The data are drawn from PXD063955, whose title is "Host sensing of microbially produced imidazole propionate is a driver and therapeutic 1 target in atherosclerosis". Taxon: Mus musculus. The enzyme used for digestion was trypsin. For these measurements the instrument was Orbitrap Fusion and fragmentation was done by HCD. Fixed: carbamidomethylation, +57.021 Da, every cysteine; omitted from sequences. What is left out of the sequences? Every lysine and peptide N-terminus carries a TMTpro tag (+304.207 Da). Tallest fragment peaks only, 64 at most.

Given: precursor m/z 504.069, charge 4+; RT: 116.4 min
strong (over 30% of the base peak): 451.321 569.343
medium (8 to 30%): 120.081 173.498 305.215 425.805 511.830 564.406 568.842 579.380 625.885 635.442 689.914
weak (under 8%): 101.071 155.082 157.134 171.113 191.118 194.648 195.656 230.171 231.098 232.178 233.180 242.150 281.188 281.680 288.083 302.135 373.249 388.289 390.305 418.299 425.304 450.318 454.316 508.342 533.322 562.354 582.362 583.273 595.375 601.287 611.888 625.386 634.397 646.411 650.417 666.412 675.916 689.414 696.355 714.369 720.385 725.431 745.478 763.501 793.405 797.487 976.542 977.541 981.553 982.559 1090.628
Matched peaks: y1 at 451.321, y2 at 564.406, y3 at 635.442, y4 at 763.501, b1 at 418.299, b2^2 at 425.805, b3^2 at 454.316, b4^2 at 511.830, b5^2 at 569.343, b6^2 at 625.885, b7^2 at 689.914, b8^2 at 725.431, a1 at 390.305, internal-LQ at 242.150, internal-GDD at 288.083, internal-KGDD at 720.385, imm(Q) at 101.071, tag ion at 305.215
Suggested sequence: LKGDDLQAIK (99%)
Modified residues: only the fixed ones; Chemical formula: C72[13C]21H160N16[15N]6O25; Calculated mass: 2012.2452 Da; Bonds covered: 9 of 9; Taxon: Mus musculus; Measured neutral mass: 2012.247 Da